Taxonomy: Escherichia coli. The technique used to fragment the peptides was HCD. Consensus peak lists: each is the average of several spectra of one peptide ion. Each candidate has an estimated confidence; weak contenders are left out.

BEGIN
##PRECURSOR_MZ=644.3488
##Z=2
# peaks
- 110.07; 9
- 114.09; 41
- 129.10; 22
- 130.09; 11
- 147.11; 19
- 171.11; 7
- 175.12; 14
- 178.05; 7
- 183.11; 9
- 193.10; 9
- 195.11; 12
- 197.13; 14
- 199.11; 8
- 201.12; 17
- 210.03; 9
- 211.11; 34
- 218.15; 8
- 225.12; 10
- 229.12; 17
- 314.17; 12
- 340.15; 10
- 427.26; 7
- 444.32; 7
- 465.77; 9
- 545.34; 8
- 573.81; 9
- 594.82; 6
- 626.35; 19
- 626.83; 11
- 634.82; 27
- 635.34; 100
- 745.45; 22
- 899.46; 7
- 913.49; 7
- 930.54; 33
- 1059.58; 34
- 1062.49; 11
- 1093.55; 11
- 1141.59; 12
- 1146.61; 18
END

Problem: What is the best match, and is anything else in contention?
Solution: [+42.0106]-VSEGQTVRLEK 0.99

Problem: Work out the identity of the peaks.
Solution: y1 147.11 | y4 545.34 | y6 745.45 | y8 930.54 | y8++ 465.77 | y9 1059.58 | y10 1146.61 | y10++ 573.81 | b2 229.12 | b8 899.46 | b10 1141.59 | y1-H2O 129.10 | y1-NH3 130.09 | b2-H2O 211.11 | b3-H2O 340.15 | a1 114.09 | a2 201.12 | prec-H2O++ 635.34

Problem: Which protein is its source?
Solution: Large ribosomal subunit protein bL21 (rplU, P0AG48), residues 14 to 24.

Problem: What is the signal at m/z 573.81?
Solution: That's y10++ at m/z 573.81, in other words the last 10 residues (SEGQTVRLEK), charge 2+.